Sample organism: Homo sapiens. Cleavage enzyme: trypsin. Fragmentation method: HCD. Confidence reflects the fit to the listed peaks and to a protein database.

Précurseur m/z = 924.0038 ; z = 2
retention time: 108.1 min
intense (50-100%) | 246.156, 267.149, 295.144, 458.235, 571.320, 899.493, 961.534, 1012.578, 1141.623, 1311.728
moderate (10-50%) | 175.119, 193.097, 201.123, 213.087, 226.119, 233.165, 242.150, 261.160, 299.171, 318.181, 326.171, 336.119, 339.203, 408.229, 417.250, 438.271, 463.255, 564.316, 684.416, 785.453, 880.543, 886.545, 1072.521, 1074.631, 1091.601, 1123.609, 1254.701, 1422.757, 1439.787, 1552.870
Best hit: FFLQGIQ[Deamidated]LNTILPDAR 99%
PTMs: deamidation on Q7
Elemental formula: C86H135N21O24
Mass error: -3.2 ppm
Observed mass: 1845.993 Da
Stretches of unproven order: T10-I11, P13-D14
Fragment assignments:
m/z 175.119: y1+
m/z 246.156: y2+
m/z 458.235: y4+
m/z 571.320: y5+
m/z 785.453: y7+
m/z 899.493: y8+
m/z 1012.578: y9+
m/z 1141.623: y10+
m/z 1254.701: y11+
m/z 1311.728: y12+
m/z 1439.787: y13+
m/z 1552.870: y14+
m/z 295.144: b2+
m/z 408.229: b3+
m/z 1123.609: y10-H2O+
m/z 1422.757: y13-NH3+
m/z 267.149: a2+
m/z 213.087: internal PD
m/z 233.165: internal FL-CO
m/z 242.150: internal LQ
m/z 261.160: internal FL
m/z 299.171: internal LQG
m/z 326.171: internal LPD